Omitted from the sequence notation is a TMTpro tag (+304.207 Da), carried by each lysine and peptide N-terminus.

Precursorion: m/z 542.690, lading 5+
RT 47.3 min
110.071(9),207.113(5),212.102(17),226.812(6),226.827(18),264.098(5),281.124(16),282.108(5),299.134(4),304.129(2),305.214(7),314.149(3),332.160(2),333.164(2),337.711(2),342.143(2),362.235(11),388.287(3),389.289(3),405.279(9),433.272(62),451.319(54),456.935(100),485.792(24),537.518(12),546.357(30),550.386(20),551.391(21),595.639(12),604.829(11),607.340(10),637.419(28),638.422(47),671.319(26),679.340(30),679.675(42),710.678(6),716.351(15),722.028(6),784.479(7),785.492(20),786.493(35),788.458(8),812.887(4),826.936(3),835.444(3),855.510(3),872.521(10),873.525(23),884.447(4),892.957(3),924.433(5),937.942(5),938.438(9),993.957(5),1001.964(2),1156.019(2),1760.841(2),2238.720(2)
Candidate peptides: {"GALQGGHDEGDSREELFKR": 0.90}
Calculated mass: 2708.4127 Da; Explained intensity: 43%; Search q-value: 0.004; From protein: Putative transferase (Bd3156, Q6MIJ9); Observed mass: 2708.414 Da
Identified fragments: 110.071 (H immonium); 305.214 (cleaved tag); 362.235 (b1); 405.279 (a2); 433.272 (b2); 456.935 (y8³⁺); 546.357 (b3); 595.639 (y12³⁺); 671.319 (b11²⁺); 679.340 (y15³⁺); 679.675 (y15³⁺ isotope); 722.028 (y16³⁺); 788.458 (b6); 826.936 (y11-NH3²⁺); 835.444 (y11²⁺); 884.447 (y12-NH3²⁺); 892.957 (y12²⁺)

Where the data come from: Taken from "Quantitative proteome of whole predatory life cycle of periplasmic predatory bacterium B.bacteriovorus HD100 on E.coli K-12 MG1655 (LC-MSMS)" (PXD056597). Organism: Bdellovibrio bacteriovorus HD100. Conditions of this sample: strain: HD100 and K-12 MG1655; material: cell pellet; genotype: wild type; medium: Ca/HEPES buffer. Cleaved with trypsin. Measurements were performed with Orbitrap Fusion Lumos as the instrument.